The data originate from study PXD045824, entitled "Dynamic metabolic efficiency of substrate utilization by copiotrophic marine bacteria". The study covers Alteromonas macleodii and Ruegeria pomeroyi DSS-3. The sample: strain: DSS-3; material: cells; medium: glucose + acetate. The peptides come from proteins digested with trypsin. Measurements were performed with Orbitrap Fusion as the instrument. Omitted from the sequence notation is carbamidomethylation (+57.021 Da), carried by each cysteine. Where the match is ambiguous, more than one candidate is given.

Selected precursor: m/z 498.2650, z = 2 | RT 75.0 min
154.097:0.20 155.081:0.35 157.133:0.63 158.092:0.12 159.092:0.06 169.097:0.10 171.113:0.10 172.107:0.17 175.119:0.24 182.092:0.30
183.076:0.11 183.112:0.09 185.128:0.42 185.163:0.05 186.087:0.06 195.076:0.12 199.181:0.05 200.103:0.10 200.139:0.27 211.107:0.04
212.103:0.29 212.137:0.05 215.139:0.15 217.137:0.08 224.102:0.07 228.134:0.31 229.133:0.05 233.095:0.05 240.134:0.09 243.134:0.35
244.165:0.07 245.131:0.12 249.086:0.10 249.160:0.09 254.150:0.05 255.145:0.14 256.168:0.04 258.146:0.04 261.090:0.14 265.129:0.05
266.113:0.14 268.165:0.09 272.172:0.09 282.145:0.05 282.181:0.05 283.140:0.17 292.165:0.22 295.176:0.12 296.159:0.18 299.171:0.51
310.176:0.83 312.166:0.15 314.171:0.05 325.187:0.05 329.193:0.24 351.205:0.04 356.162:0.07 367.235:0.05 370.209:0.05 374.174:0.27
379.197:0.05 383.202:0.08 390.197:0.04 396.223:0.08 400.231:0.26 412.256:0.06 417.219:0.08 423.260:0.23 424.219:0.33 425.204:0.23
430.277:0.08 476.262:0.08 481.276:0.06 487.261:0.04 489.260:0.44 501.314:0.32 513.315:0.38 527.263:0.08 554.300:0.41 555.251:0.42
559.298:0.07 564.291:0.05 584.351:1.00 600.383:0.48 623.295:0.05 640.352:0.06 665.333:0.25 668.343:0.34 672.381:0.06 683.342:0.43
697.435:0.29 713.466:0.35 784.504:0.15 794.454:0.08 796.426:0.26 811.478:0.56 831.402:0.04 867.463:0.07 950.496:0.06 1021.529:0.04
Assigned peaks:
172.107,a2+
182.092,b2-H2O+
183.076,b2-NH3+
200.103,b2+
292.165,y2-H2O+
295.176,b3-H2O+
296.159,b3-NH3+
310.176,y2+
314.171,internal ALE
356.162,internal LEM-H2O
374.174,internal LEM
423.260,y3+
424.219,b4-H2O+
425.204,b4-NH3+
487.261,internal LEML
489.260,prec-H2O++
554.300,y4+
665.333,y5-H2O+
668.343,b6-H2O+
683.342,y5+
796.426,y6+
831.402,b7-H2O+
867.463,y7+
Shortlist:
1. QALEMLYK | 0.99
Mods: none | Monoisotopic mass: 994.5158 Da | Precursor mass error: -0.3 ppm | Share of listed intensity explained: 31% | Backbone bonds with an ion: 6 of 7 | Source protein: DNA mismatch repair protein MutS (mutS, Q5LWH0) | Species: Ruegeria pomeroyi | Order taken from the database: Y7-K8
Probable co-eluting peptide: ALNIALAGPR, charge 2, m/z 498.30; its peaks: y1+ 175.119, b2+ 185.128, y2+ 272.172, b3+ 299.171, y3+ 329.193, y4+ 400.231, b4+ 412.256, y5+ 513.315, y6+ 584.351, y7+ 697.435, y8+ 811.478